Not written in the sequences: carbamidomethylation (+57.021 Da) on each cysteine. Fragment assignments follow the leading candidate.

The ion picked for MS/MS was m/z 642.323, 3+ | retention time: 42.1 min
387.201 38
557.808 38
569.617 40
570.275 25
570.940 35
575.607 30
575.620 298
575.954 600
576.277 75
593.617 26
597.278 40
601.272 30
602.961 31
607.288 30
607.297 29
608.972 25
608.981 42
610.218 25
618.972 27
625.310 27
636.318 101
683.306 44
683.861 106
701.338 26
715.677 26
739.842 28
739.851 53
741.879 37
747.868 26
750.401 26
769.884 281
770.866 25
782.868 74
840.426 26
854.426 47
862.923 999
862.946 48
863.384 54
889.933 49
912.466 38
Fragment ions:
557.808: y9++
683.861: y11++
769.884: y13++
862.923: y14++
575.620: y14+++
912.466: y15++
387.201: b3
607.288: b10++
701.338: b12++
782.868: b13++
889.933: b15++
854.426: y14-NH3++
636.318: p-H2O+++
575.954: y14+++ M+1
Top hit: TVWGDHDRFVSTYLTK - very strong
Cleavages seen: 9 of 15
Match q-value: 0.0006
Source protein: Acetate--CoA ligase (NEF87_005086, A0ABY6HZQ2)
Protein positions: 497-512
Protein's organism: Candidatus Lokiarchaeum

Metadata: Sample from Candidatus Lokiarchaeum ossiferum. Conditions of this sample: material: formaldehyde-crosslinked cell lysate; treatment: anti-Lokiactin antibody pull-down; extract: immunoprecipitation, on-bead digest. Digestion was done with trypsin. Source instrument: timsTOF HT.